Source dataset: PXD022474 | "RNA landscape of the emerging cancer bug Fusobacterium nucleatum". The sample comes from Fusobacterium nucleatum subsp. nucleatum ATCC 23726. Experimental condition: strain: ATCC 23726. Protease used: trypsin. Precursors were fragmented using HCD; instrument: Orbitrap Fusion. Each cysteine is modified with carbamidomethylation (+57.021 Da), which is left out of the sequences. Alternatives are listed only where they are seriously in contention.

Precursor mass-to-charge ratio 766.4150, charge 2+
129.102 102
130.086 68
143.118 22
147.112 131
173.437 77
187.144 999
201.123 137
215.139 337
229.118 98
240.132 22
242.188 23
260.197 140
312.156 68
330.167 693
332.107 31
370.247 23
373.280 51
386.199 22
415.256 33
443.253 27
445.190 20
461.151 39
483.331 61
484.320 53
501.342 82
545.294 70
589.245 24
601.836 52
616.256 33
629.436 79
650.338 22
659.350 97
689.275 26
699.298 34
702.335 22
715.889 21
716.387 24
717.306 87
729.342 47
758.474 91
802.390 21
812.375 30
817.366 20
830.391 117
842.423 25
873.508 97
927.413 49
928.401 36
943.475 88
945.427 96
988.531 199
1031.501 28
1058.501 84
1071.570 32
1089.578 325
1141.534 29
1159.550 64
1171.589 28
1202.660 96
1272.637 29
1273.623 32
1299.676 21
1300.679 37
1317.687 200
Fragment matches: y1-H2O (129.102); y1-NH3 (130.086); y1 (147.112); a2 (187.144); internal-LD-CO (201.123); b2 (215.139); internal-LD (229.118); y2-H2O (242.188); y2 (260.197); b3-H2O (312.156); b3 (330.167); internal-TDD (332.107); internal-KQI (370.247); y3 (373.280); a4 (415.256); b4 (443.253); internal-TDDE (461.151); y4-H2O (483.331); y4-NH3 (484.320); y4 (501.342); y9++ (545.294); y10++ (601.836); y5 (629.436); y11-H2O++ (650.338); y11++ (659.350); y12++ (715.889); y12++ isotope (716.387); y6 (758.474); y7 (873.508); y8 (988.531); b9 (1031.501); y9-H2O (1071.570); y9 (1089.578); b10-H2O (1141.534); b10 (1159.550); y10 (1202.660); b11 (1272.637); y11-H2O (1299.676); y11-NH3 (1300.679); y11 (1317.687)
Call: TLDLTDDEKQILK (secure)
Molecular formula: C66H114N16O25
Protein: Ribosome-binding ATPase YchF (ychF, D5RB30)
Protein's organism: Fusobacterium nucleatum